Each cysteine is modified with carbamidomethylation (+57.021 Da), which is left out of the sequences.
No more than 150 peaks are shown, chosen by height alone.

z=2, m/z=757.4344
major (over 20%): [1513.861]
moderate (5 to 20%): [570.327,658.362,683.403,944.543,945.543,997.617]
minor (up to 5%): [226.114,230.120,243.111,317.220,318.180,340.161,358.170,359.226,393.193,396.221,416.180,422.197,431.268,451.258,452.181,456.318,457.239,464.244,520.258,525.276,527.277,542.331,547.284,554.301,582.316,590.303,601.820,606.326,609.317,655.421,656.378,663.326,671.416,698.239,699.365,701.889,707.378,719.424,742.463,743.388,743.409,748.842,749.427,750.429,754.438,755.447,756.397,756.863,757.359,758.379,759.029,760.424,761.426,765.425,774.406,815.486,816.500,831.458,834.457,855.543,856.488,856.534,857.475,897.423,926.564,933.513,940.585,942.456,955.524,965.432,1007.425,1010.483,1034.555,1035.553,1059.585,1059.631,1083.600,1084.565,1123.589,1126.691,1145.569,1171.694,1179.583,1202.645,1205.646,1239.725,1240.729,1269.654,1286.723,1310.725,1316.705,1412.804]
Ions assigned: y3 +NGK (318.18), y4 +L (431.27), y7 +TID (760.42), y8 +A (831.46), y9 +I (944.54), b4 (457.24), b5 +I (570.33), b6 +I (683.40), b7 +A (754.44), b10 +TID (1083.60), b12 +LN (1310.73), y7-NH3 (743.39), y12-NH3 (1269.65), a5 (542.33), precursor (1513.86), y9 isotope (945.54)
Top hit: KVDNIIATIDLNGK
Chance of being right: 99%
Modified residues: none
Cleavages seen: 7 of 13
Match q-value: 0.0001
Protein: Transketolase (SAMN05444388_10326, A0A1M7E1N8)
Measured neutral mass: 1512.854 Da
Order not fixed by the main ion series: K1-N4, T8-D10, G13-K14

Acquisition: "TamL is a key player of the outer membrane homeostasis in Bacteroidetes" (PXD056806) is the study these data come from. The sample derives from Flavobacterium johnsoniae. The protease used was trypsin. Acquisition was done on timsTOF Pro.